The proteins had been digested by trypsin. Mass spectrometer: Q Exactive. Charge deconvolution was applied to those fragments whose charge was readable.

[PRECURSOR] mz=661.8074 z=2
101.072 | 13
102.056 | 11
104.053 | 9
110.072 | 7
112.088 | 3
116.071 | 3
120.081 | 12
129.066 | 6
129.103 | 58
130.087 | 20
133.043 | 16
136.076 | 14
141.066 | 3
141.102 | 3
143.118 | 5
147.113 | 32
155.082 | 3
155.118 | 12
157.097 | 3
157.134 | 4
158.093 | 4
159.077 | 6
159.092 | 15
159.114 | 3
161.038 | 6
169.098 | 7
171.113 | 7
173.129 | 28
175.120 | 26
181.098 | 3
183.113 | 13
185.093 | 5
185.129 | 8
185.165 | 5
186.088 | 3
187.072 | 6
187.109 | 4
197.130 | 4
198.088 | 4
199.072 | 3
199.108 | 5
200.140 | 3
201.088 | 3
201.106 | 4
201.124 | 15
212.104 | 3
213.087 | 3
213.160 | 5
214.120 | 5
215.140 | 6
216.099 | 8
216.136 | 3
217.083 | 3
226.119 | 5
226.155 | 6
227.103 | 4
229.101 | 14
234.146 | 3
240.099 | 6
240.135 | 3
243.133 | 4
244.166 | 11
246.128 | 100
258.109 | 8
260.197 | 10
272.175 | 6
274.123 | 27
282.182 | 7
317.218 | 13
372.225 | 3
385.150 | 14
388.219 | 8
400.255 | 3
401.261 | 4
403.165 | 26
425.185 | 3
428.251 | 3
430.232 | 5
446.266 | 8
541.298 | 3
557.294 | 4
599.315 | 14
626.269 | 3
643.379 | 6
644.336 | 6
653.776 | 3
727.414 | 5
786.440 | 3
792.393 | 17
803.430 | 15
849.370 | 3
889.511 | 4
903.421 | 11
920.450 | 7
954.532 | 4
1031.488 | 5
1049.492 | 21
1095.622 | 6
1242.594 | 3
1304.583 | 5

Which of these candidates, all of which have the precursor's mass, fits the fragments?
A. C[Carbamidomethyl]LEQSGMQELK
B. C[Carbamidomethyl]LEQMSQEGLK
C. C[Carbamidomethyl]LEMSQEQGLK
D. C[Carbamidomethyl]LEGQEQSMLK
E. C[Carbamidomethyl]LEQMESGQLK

It's B: C[Carbamidomethyl]LEQMSQEGLK. Ion types: b and y; matched: 7 for A, 9 for B, 7 for C, 6 for D and 7 for E.

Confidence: 99%
Marked peaks: imm(Q) = 101.072 | imm(E) = 102.056 | imm(M) = 104.053 | y1-H2O = 129.103 | y1-NH3 = 130.087 | a1 = 133.043 | y1 = 147.113 | a2 = 246.128 | y2 = 260.197 | b2 = 274.123 | y3 = 317.218 | b3-H2O = 385.150 | b3 = 403.165 | y4-H2O = 428.251 | y4 = 446.266 | y5-NH3 = 557.294 | y7 = 792.393 | y8-NH3 = 903.421 | y8 = 920.450 | y9-H2O = 1031.488 | y9 = 1049.492